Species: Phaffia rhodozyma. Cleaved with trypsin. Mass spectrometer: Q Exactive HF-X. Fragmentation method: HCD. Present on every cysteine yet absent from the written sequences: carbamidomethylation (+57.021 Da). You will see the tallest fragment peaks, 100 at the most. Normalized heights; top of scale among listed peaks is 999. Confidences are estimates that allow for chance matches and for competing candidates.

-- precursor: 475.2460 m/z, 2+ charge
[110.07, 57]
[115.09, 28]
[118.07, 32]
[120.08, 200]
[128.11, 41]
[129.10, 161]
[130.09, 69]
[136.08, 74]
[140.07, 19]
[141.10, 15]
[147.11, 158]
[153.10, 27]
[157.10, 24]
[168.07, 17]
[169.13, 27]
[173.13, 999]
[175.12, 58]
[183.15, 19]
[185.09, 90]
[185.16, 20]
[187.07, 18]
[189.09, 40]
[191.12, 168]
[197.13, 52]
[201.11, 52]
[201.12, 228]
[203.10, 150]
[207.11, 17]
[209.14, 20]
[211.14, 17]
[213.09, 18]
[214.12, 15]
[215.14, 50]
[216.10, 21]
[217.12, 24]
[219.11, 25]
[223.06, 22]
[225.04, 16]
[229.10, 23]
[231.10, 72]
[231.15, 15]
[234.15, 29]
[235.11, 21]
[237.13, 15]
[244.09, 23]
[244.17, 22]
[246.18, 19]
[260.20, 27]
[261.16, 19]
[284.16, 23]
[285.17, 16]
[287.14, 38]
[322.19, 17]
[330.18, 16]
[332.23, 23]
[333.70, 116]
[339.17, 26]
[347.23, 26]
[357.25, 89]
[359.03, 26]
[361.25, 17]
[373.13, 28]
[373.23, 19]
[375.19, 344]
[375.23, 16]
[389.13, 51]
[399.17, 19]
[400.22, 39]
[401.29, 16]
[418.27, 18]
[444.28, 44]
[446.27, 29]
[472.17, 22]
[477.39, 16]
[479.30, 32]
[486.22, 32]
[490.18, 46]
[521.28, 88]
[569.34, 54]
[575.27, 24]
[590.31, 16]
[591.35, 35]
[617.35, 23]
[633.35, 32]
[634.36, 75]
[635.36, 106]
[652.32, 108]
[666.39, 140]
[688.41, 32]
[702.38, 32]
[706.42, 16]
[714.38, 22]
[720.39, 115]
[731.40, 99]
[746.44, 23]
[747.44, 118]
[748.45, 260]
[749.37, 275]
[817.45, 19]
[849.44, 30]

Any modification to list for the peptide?
No modifications to list.

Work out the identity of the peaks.
147.11 (y1), 260.20 (y2), 361.25 (y3), 521.28 (y4), 652.32 (y5), 749.37 (y6), 375.19 (y6²⁺), 201.12 (b2), 129.10 (y1-H2O), 130.09 (y1-NH3), 173.13 (a2), 389.13 (int PMC), 490.18 (int PMCT)

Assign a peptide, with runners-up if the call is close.
SIPMCTLK
Estimated probability: 0.99
Other contenders: none
Apparently also in the isolation window: TVISQALSK (2+), giving 234.15 (y2), 347.23 (y3), 418.27 (y4), 633.35 (y6), 746.44 (y7)